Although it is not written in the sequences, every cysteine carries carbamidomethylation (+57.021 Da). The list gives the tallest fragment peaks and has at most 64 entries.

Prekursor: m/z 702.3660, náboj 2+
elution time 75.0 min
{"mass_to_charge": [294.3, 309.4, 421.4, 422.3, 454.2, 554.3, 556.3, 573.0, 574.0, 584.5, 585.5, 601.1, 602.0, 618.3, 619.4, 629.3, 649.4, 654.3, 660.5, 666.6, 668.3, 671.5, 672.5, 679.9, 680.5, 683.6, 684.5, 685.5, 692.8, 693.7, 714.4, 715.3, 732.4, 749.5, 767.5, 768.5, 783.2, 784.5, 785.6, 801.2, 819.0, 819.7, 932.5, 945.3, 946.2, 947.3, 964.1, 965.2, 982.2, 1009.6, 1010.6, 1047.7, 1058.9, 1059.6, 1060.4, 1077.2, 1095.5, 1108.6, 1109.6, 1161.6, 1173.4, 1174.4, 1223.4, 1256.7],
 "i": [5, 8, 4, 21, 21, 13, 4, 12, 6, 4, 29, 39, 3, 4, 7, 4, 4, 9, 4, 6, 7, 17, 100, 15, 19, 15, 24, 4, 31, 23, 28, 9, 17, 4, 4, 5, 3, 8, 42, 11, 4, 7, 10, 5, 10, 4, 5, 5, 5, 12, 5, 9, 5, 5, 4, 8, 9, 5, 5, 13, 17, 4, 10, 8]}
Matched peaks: 309.4: y_2 | 422.3: y_3 | 585.5: y_4 | 672.5: y_5 | 785.6: y_6 | 932.5: y_7 | 1047.7: y_8 | 1161.6: y_9 | 619.4: b_5 | 732.4: b_6 | 1095.5: b_9 | 1223.4: b_10 | 654.3: y_5-H2O | 767.5: y_6-H2O | 768.5: y_6-NH3 | 1256.7: y_10-H2O | 454.2: b_4-H2O | 601.1: b_5-H2O | 714.4: b_6-H2O | 602.0: b_5-H2O isotope
Sequence: ELNDFISYLQR(+6.02), probability 99%
Mods: a heavy SILAC label on R11
Molecular formula: C57[13C]6H96N16O20
Calculated monoisotopic mass: 1402.7188 Da
Error: -1.0 ppm
Share of listed intensity explained: 51%
Measured neutral mass: 1402.717 Da

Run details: The sample analysed here came from Mus musculus. The sample: strain: TtT/GF; material: cultured cells; silac mix: vehicle (light) and SB431542 TGFβ receptor I inhibitor (heavy); fraction: fraction 2. Proteolytic enzyme: trypsin. Analysis was carried out on LTQ Orbitrap. Low-resolution MS/MS; allow 0.5 m/z on fragment masses.